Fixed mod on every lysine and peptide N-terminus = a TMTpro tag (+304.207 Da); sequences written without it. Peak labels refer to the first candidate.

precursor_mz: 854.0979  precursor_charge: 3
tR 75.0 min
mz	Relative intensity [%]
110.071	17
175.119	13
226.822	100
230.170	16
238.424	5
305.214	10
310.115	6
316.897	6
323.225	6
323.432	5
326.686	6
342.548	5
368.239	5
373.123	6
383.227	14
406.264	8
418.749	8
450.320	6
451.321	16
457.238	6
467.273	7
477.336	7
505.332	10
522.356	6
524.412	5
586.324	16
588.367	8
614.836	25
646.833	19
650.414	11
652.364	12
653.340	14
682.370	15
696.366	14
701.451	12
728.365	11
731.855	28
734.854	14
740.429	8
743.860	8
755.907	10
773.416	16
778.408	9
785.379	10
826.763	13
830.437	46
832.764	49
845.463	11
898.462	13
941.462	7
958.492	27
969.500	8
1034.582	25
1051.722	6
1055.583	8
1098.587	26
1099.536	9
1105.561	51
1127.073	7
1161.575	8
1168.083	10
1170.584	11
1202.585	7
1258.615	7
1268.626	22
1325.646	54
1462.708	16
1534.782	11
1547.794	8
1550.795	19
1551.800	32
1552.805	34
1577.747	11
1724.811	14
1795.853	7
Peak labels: 175.119 -> y1 +R | 773.416 -> y7 | 830.437 -> y8 +G | 958.492 -> y9 +Q | 1105.561 -> y10 +F | 1268.626 -> y11 +Y | 1325.646 -> y12 +G | 1462.708 -> y13 +H | 731.855 -> y13++ | 1577.747 -> y14 +D | 1724.811 -> y15 +F | 1795.853 -> y16 +A | 406.264 -> b1 +T | 505.332 -> b2 +V | 652.364 -> b3 +M(ox) | 1098.587 -> b7 | 646.833 -> b9++ +HG | 728.365 -> b10++ +Y | 457.238 -> y4-NH3 | 941.462 -> y9-NH3 | 588.367 -> b3-CH4SO | 701.451 -> b4-CH4SO | 1034.582 -> b7-CH4SO | 477.336 -> a2 | 832.764 -> precursor-CH4SO+++ | 310.115 -> DHG internal | 110.071 -> H immonium | 305.214 -> intact tag
Sequence: TVM(ox)LAFDHGYFQGPTTGLER [0.99]
Formula: C109[13C]7H175N27[15N]2O34S
Calculated mass: 2559.2752 Da
Precursor mass error: -1.3 ppm
Matched intensity: 47%
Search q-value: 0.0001
Order taken from the database: P14-E19
Looks chimeric with: YADMLAMSAK/2 at m/z 854.97, with 451.321 -> y1 | 522.356 -> y2 | 740.429 -> y4 | 785.379 -> b4 | 898.462 -> b5 | 969.500 -> b6 | 1258.615 -> b9

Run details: Proteolysis was carried out with trypsin. The data come from Orbitrap Fusion Lumos.